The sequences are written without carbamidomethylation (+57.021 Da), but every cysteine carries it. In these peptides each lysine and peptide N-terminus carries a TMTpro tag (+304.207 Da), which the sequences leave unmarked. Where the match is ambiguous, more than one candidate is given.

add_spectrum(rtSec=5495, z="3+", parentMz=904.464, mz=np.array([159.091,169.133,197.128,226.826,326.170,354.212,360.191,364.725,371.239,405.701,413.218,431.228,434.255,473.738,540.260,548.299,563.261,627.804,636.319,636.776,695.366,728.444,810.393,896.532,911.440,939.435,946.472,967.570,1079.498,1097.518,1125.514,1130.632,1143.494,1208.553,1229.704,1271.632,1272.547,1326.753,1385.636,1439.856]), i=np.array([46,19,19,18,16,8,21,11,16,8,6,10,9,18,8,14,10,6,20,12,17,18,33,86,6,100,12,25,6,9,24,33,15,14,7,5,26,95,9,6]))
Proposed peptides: {"ENFDEWM(+15.99)IPVYAPAPFIPVR": "99%"}
Theoretical neutral mass: 2710.3790 Da
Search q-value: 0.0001
Order taken from the database: P13-A14, P15-I17, P18-R20
Peaks accounted for:
  159.091 imm W
  169.133 int. PV-28
  197.128 int. PV
  354.212 y3-17
  360.191 int. PVY
  364.725 y6(2+)
  371.239 y3
  413.218 int. PAPF
  431.228 int. PVYA
  434.255 b1
  548.299 b2
  695.366 b3
  728.444 y6
  810.393 b4
  896.532 y8
  911.440 a5
  939.435 b5
  967.570 y9
  1097.518 a6
  1125.514 b6
  1130.632 y10
  1208.553 b7-64
  1229.704 y11
  1272.547 b7
  1326.753 y12
  1385.636 b8

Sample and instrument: Digestion: trypsin. The instrument in this experiment was Orbitrap Fusion Lumos.